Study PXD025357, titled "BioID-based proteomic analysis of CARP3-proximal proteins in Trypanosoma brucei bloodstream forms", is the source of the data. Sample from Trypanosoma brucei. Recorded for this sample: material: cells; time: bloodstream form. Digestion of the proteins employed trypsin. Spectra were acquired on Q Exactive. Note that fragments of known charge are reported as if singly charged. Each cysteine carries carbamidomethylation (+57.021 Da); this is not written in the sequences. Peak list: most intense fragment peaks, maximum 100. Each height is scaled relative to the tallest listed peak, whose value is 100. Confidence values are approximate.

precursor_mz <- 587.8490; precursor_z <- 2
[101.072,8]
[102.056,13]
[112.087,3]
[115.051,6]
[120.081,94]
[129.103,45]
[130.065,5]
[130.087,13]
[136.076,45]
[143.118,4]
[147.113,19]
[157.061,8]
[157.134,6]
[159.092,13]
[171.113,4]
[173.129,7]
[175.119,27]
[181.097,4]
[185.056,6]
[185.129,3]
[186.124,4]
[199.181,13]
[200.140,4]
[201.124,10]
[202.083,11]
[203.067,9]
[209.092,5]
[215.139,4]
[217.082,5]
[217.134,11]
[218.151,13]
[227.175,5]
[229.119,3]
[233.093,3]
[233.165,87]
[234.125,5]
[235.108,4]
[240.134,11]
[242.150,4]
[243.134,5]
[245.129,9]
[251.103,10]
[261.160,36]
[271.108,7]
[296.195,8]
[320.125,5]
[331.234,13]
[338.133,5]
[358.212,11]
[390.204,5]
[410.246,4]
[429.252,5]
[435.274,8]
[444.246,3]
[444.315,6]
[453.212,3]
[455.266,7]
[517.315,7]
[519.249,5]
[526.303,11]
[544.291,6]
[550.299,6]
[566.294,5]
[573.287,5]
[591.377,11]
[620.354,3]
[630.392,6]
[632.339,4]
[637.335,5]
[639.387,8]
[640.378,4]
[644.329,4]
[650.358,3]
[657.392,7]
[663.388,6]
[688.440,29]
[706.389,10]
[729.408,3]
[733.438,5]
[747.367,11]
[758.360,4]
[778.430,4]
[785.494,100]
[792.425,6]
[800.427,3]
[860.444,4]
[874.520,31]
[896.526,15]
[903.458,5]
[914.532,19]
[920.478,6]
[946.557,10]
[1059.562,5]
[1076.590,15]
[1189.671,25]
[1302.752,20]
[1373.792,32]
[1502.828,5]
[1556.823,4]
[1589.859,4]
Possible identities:
  FLEPPFLALK - 75%
  FLEPPFLLAK - 25%
The order of two neighbouring residues is in doubt.
Ion assignments, taking the likeliest candidate:
102.06,Imm-E
120.08,Imm-F
129.10,y1-18
130.09,y1-17
147.11,y1
233.17,a2
261.16,b2
296.20,y5^2+
331.23,y3
358.21,int(PFL)
390.20,b3
429.25,int(PFLA)
444.32,y4
455.27,int(PPFL)
526.30,int(PPFLA)
566.29,b5-18
591.38,y5
639.39,int(PPFLAL)
688.44,y6
785.49,y7
896.53,y8-18
914.53,y8